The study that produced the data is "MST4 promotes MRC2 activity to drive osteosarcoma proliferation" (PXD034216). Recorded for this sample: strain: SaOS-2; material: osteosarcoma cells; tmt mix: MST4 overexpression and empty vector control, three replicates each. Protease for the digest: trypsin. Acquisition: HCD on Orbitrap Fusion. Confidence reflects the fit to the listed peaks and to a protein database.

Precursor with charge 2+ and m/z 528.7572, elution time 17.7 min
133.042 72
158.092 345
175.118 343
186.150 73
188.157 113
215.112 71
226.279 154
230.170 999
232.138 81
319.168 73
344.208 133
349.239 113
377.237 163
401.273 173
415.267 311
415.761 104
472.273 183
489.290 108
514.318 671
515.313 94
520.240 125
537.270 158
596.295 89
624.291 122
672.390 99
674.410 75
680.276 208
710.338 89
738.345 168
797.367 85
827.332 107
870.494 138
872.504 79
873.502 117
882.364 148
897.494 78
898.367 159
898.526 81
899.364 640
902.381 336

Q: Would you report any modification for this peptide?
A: Yes, record a TMT 6/10/11-plex tag on the N-terminus and carbamidomethylation on C2.

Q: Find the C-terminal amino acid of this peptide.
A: Arginine, i.e. R.

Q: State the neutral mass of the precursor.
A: Result 1055.500 Da; calc: (m/z − 1.00728) × 2.

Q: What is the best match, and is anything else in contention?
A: (+229.16)-FC(+57.02)SNSGR
Probability: 0.99
Alternative assignments: n/a

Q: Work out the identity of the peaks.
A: 133.042 is immonium C(cam), 158.092 is y1-NH3, 175.118 is y1, 215.112 is y2-NH3, 230.170 is whole tag, 232.138 is y2, 319.168 is y3, 349.239 is a1, 377.237 is b1, 520.240 is y5, 537.270 is b2, 596.295 is a3, 624.291 is b3, 680.276 is y6, 738.345 is b4

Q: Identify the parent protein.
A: Melanoma inhibitory activity protein 2 (MIA2, Q96PC5), residues 1235 to 1241.